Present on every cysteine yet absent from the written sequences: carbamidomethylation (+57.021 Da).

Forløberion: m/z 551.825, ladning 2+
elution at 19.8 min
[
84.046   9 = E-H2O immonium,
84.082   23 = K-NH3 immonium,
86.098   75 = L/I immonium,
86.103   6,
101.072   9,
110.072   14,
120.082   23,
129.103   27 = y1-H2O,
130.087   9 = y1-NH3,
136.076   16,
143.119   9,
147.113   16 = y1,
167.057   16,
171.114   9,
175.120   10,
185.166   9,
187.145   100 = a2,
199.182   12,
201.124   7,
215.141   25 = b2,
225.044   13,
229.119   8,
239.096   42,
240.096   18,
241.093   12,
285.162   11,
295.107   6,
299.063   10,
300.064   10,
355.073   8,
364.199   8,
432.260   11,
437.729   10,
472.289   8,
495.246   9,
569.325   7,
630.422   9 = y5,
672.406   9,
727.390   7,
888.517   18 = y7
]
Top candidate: TLEEIKLEK
Posterior probability: 90%
Mods: none
Elemental formula: C49H87N11O17
Explained intensity: 47%
Backbone bonds with an ion: 3 of 8
Precursor neutral mass: 1101.635 Da

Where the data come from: Digestion: trypsin. What were the spectra measured on? Q Exactive.